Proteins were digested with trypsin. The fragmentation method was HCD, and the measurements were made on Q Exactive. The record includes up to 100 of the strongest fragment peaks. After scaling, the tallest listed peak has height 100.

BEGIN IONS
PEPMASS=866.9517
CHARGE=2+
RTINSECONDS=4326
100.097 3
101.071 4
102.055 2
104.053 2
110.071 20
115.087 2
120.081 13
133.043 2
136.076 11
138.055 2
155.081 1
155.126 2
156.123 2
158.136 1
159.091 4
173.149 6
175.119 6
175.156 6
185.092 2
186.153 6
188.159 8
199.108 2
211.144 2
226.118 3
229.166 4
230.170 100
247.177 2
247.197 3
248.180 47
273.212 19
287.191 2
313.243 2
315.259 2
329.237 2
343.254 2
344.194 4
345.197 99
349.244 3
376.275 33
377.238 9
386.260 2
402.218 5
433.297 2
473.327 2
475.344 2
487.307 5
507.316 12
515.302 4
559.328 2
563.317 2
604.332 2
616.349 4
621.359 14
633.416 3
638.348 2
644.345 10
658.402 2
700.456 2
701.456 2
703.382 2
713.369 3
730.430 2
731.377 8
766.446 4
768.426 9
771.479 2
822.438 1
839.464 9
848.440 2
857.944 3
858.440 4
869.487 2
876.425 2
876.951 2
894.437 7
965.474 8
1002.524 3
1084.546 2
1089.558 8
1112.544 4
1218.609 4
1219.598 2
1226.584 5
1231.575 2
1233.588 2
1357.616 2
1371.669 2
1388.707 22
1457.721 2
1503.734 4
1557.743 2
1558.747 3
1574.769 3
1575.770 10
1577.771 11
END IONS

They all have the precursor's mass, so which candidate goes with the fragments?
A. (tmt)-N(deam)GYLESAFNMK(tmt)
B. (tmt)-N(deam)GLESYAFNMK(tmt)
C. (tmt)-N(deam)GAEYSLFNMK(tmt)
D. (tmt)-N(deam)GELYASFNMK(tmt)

Which one? B, (tmt)-N(deam)GLESYAFNMK(tmt).

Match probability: 0.99
Peaks accounted for: 376.275: y1, 507.316: y2, 621.359: y3, 768.426: y4, 839.464: y5, 1002.524: y6, 1089.558: y7, 1218.609: y8, 1388.707: y10, 345.197: b1, 402.218: b2, 515.302: b3, 644.345: b4, 731.377: b5, 894.437: b6, 965.474: b7, 1112.544: b8, 1226.584: b9, 1357.616: b10, 604.332: y3-NH3, 822.438: y5-NH3, 1371.669: y10-NH3, 713.369: b5-H2O, 876.425: b6-H2O, 487.307: a3, 616.349: a4, 703.382: a5, 1084.546: a8, 857.944: prec-H2O 2+, 858.440: prec-NH3 2+, 102.055: Imm-E, 104.053: Imm-M, 120.081: Imm-F, 136.076: Imm-Y, 230.170: cleaved tag